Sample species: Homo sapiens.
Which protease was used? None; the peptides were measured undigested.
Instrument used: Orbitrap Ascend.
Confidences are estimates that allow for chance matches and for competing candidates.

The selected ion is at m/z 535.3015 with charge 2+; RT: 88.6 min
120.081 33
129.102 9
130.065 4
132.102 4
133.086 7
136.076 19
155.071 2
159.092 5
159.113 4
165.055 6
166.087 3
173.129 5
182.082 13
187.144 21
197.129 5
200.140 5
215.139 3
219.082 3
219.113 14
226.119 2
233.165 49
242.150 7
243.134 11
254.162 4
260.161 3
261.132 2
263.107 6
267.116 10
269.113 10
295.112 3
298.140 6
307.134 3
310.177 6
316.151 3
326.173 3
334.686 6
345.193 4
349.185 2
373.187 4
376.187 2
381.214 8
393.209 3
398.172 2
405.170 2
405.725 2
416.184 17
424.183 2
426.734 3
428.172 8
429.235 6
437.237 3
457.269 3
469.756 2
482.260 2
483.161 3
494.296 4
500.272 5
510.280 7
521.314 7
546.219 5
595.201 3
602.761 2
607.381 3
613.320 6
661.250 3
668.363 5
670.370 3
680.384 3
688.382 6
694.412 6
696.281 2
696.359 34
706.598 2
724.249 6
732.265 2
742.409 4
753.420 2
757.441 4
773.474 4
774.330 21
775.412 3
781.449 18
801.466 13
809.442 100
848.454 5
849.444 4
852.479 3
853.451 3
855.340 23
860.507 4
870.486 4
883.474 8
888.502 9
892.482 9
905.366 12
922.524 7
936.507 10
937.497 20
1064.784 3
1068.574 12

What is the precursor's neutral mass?
The m/z less the proton mass (1.00728), all multiplied by 2, is 1068.588 Da.

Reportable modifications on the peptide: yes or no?
No reportable modification.

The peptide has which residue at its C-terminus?
Tyrosine, Y.

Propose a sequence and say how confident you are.
FIDSIIAKY (0.99)

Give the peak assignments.
Imm-F	120.081
Imm-Y	136.076
y1	182.082
a2	233.165
internal IDS-H2O	298.140
y2	310.177
internal IDS	316.151
b3	376.187
y3	381.214
internal IDSI	429.235
y4	494.296
y5	607.381
y6	694.412
b7-H2O	742.409
y7	809.442
y8	922.524